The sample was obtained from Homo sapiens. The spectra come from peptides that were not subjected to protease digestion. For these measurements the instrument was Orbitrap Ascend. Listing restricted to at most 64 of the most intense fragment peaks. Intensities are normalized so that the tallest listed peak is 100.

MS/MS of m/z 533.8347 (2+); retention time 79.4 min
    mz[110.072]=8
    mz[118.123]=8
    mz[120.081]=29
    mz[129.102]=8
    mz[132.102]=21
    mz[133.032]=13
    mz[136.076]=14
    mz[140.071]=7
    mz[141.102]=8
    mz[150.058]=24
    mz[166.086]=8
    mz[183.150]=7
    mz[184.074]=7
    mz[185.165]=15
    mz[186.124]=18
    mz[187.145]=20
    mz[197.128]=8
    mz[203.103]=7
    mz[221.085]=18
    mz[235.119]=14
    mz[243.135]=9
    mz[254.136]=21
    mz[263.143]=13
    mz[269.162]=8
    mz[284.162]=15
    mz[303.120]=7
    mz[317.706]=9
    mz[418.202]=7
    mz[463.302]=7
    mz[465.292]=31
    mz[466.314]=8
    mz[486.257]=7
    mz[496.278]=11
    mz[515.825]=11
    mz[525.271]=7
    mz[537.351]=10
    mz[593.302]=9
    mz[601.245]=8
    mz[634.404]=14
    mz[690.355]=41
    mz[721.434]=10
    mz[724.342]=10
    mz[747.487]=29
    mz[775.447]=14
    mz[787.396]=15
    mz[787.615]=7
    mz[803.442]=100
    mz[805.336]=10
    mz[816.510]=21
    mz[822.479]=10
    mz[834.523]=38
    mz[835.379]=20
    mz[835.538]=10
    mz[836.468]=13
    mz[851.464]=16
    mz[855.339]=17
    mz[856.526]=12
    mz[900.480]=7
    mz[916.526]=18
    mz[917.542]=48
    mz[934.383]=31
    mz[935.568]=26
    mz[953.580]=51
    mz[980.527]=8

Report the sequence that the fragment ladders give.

Precursor m/z = 533.8347, charge = 2+, neutral mass = 1065.655 Da.

y-ion series, C-terminus onward, starting at 19.018 (water plus a proton):
y1 132.102: +113.084 = L/I
y(n) 856.526: +724.424 = a gap (residues unknown)
y(n) 953.580: +97.054 = P
Step from the final y ion to the whole peptide (MH+): 113.08 = L/I

b-ion series, N-terminus onward, starting at 1.007 (a proton):
b(n) 466.314: +465.307 = a gap (residues unknown)
b(n) 537.351: +71.037 = A
b(n) 634.404: +97.053 = P
b(n) 747.487: +113.083 = L/I
b(n) 834.523: +87.036 = S
b(n) 935.568: +101.045 = T
Spacing between the final b ion and MH+ minus water: 113.08 = L/I

b 466.314 plus y 856.526 differs from the neutral mass plus two protons by 255.17 = a gap that fits R + V (order open)

These singly charged ions give only part of the sequence: LP{255.17}APLSTL. I and L are not distinguished.

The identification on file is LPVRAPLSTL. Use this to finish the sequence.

VR weighs 255.170, for the gap of 255.17.
The peptide's calculated mass is 1065.655 Da.

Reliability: 0.99
Peak annotations:
y1 132.102
a2 183.150
b6^2 317.706
b4 466.314
b5 537.351
b6 634.404
b7 747.487
b8-H2O 816.510
b8 834.523
y8 856.526
b9 935.568
y9 953.580